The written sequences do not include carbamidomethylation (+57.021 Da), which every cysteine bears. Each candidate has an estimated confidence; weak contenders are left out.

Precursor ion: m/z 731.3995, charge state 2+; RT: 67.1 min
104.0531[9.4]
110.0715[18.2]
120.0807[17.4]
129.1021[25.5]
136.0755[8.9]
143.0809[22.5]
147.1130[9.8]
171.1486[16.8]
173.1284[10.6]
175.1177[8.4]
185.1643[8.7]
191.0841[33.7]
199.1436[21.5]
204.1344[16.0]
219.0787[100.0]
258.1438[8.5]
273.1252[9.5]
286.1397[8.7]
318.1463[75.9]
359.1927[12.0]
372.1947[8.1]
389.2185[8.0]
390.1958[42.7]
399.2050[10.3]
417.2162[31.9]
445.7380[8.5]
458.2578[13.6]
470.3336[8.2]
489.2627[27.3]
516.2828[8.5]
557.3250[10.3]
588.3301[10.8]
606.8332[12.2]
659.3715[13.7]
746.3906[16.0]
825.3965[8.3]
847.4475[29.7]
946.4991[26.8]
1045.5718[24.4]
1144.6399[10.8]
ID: SMVVVVTSAVVGEGK [confident, 99%]
Modifications: none
Elemental formula: C63H112N16O21S
Monoisotopic mass: 1460.7909 Da
Mass error: -4.4 ppm
Explained intensity: 79%
Bonds covered: 12 of 14
From protein: non-specific protein-tyrosine kinase (NITMOv2_3413, A0A0K2GFR4)
Residues: 610-624
Residues whose order the peaks leave open: S1-M2, G12-E13
Interpreted peaks:
104.0531[9.4] immonium M
110.0715[18.2] unknown
120.0807[17.4] unknown
129.1021[25.5] y(1)-H2O+
136.0755[8.9] unknown
143.0809[22.5] unknown
147.1130[9.8] y(1)+
171.1486[16.8] internal VV-CO
173.1284[10.6] unknown
175.1177[8.4] unknown
185.1643[8.7] unknown
191.0841[33.7] a(2)+
199.1436[21.5] internal VV
204.1344[16.0] y(2)+
219.0787[100.0] b(2)+
258.1438[8.5] internal SAV
273.1252[9.5] unknown
286.1397[8.7] internal VGE
318.1463[75.9] b(3)+
359.1927[12.0] internal VTSA
372.1947[8.1] y(4)-H2O+
389.2185[8.0] a(4)+
390.1958[42.7] y(4)+
399.2050[10.3] b(4)-H2O+
417.2162[31.9] b(4)+
445.7380[8.5] unknown
458.2578[13.6] unknown
470.3336[8.2] unknown
489.2627[27.3] y(5)+
516.2828[8.5] b(5)+
557.3250[10.3] unknown
588.3301[10.8] y(6)+
606.8332[12.2] unknown
659.3715[13.7] y(7)+
746.3906[16.0] y(8)+
825.3965[8.3] unknown
847.4475[29.7] y(9)+
946.4991[26.8] y(10)+
1045.5718[24.4] y(11)+
1144.6399[10.8] y(12)+

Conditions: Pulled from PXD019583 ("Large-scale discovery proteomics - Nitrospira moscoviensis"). The sample under study is from Nitrospira moscoviensis. Digestion of the proteins employed trypsin. Which instrument? Q Exactive.